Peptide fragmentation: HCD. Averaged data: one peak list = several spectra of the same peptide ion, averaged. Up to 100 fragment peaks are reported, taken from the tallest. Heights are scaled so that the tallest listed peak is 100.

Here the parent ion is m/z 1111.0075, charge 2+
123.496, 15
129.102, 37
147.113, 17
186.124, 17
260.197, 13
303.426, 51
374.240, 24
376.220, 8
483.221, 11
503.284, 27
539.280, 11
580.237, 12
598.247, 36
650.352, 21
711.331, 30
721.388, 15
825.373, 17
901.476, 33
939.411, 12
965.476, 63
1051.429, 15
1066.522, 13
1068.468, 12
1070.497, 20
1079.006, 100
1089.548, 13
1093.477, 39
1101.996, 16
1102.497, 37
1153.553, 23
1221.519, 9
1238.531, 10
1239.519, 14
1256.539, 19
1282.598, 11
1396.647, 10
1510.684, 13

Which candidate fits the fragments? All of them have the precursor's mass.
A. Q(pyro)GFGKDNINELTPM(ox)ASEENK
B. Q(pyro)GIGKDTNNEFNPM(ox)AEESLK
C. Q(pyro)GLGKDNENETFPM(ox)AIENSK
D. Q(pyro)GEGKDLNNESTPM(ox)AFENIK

Choose D, Q(pyro)GEGKDLNNESTPM(ox)AFENIK. Counting the matched b and y ions gives 1 for A, 2 for B, 7 for C and 19 for D.

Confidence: near certain
Fragment assignments: 129.102 (y1-H2O), 147.113 (y1), 186.124 (int. GK), 260.197 (y2), 374.240 (y3), 483.221 (b5), 503.284 (y4), 580.237 (b6-H2O), 598.247 (b6), 650.352 (y5), 711.331 (b7), 721.388 (y6), 825.373 (b8), 901.476 (y8-CH4SO), 939.411 (b9), 965.476 (y8), 1051.429 (b10-NH3), 1066.522 (y9), 1068.468 (b10), 1079.006 (parent-CH4SO^2+), 1089.548 (y10-CH4SO), 1101.996 (parent-H2O^2+), 1102.497 (parent-NH3^2+), 1153.553 (y10), 1238.531 (b12-H2O), 1239.519 (b12-NH3), 1256.539 (b12), 1282.598 (y11), 1396.647 (y12), 1510.684 (y13)